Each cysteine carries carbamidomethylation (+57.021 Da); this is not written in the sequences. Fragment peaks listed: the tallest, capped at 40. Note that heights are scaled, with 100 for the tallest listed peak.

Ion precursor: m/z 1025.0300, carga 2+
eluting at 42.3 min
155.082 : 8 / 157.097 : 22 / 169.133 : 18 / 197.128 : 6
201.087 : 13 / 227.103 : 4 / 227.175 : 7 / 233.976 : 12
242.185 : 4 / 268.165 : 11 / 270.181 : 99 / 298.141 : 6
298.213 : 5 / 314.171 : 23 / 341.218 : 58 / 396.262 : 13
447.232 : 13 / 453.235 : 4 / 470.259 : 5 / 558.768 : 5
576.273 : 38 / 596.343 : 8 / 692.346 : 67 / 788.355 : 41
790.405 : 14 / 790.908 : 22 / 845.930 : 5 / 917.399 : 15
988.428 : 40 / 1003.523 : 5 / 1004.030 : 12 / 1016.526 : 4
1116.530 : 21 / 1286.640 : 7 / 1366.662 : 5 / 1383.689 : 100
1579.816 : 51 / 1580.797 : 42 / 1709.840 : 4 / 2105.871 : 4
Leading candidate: [Carbamyl]-LLAEPVPGIKAEPDESNAR (prob. 0.99)
PTMs: carbamylation on the N-terminus; Calculated mass: 2048.0538 Da; Precursor error: -4.1 ppm; Intensity explained: 89%; Backbone bonds with an ion: 12 of 18; Measured neutral mass: 2048.045 Da; Residues the ladder does not order: P5-V6, G8-I9, P13-D14, S16-R19
Fragment ions:
int PG 155.082
b_1 157.097
int PV-CO 169.133
int PV 197.128
int AE 201.087
int EP 227.103
a_2 242.185
int PGI 268.165
b_2 270.181
int AEP 298.141
int LAE 314.171
b_3 341.218
int PGIK 396.262
y_4 447.232
b_4 470.259
y_10++ 558.768
y_5 576.273
int PGIKAE 596.343
y_13++ 692.346
y_7 788.355
y_15++ 790.405
y_15++ isotope 790.908
y_16-H2O++ 845.930
y_8 917.399
y_9 988.428
precursor-NH3++ 1016.526
y_10 1116.530
y_12 1286.640
y_13-NH3 1366.662
y_13 1383.689
y_15 1579.816

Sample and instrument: The sample originates from Homo sapiens. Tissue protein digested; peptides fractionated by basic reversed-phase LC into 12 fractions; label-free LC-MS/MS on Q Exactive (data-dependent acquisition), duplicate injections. Experimental condition: material: lung tissue; clinical group: adjacent non-tumor lung; method: label-free LC-MS/MS, Q Exactive, basic reversed-phase fractionation; fraction: bRPLC fraction 01. Digestion was done with trypsin. Which fragmentation method? HCD.